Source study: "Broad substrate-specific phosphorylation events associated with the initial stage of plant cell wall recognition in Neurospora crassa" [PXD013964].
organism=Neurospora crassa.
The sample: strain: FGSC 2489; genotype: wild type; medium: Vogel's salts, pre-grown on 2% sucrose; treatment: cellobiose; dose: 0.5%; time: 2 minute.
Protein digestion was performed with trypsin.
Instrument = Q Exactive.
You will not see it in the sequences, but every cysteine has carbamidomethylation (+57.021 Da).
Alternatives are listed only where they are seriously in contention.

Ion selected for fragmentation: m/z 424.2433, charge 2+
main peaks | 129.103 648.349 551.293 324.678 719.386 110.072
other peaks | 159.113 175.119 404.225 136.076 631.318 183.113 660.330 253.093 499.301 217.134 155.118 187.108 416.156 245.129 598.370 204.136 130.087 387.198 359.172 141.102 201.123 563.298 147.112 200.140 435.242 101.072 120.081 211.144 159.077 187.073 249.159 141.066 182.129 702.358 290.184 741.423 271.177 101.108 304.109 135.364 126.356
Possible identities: {"KAPFNTR[Methyl]": 0.40}
Neutral mass: 846.472 Da
Fragment matches: 648.349 [y5], 551.293 [y4], 324.678 [y5^2], 719.386 [y6], 404.225 [y3], 631.318 [y5-17], 183.113 [b2-17], 217.134 [internal PF-28], 245.129 [internal PF], 387.198 [y3-17], 359.172 [internal PFN], 200.140 [b2], 120.081 [imm(F)], 182.129 [b2-18], 702.358 [y6-17], 290.184 [y2], 101.108 [a1]